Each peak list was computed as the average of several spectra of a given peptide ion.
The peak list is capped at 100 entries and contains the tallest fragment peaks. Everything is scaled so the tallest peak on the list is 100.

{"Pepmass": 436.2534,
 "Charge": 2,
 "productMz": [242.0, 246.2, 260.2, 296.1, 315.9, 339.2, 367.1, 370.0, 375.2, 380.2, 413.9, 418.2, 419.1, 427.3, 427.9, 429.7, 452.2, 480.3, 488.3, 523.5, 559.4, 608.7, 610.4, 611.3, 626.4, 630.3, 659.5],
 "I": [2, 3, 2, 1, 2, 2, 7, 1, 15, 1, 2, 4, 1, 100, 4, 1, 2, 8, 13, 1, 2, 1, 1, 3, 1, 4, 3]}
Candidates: {"QLAAIEAR": "99%"}
Modifications: none
Cleavages seen: 5 of 7
Order not shown by the fragments: Q1-L2, A7-R8
Marked peaks: 246.2 is y2, 375.2 is y3, 488.3 is y4, 559.4 is y5, 630.3 is y6, 367.1 is b4-NH3, 480.3 is b5-NH3, 427.3 is prec-H2O++

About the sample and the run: The biological source of the sample is Schizosaccharomyces pombe. The fragments were produced by CID. Fragment m/z values are accurate only to about 0.5.